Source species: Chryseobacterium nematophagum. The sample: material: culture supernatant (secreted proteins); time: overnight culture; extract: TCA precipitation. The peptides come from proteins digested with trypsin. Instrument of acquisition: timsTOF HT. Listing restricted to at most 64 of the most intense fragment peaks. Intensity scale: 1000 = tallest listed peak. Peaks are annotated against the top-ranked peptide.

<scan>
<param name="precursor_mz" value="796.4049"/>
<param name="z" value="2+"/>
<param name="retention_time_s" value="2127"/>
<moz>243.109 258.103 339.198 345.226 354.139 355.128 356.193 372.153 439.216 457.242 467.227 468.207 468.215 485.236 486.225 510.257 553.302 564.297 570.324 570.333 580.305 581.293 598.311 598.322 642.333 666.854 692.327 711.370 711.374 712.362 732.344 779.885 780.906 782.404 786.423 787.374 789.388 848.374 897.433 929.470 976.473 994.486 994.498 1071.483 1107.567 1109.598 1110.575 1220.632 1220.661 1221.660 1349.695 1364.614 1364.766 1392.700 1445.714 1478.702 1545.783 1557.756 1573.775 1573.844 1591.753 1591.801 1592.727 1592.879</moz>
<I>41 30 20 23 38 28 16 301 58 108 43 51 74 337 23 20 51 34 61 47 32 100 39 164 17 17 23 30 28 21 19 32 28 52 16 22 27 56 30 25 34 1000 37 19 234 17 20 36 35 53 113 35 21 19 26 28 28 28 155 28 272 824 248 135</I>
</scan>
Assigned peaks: 564.297 y5; 711.370 y6 +F; 782.404 y7 +A; 897.433 y8 +D; 994.486 y9 +P; 1107.567 y10 +I; 1220.661 y11 +I; 1349.695 y12 +E; 243.109 b3 +NGA; 372.153 b4 +E; 485.236 b5 +I; 598.322 b6 +I; 1445.714 b14; 976.473 y9-H2O; 354.139 b4-H2O; 355.128 b4-NH3; 467.227 b5-H2O; 468.207 b5-NH3; 580.305 b6-H2O; 581.293 b6-NH3; 457.242 a5; 570.324 a6; 1591.801 precursor; 1221.660 y11 13C
Proposed sequence: NGAEIIPDAFDSSKK, almost certain
Elemental formula: C69H110N18O25
Calculated monoisotopic mass: 1590.7890 Da
Error: +4.0 ppm
Bonds covered: 9 of 14
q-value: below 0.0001
Species: Chryseobacterium nematophagum
Neutral mass: 1590.795 Da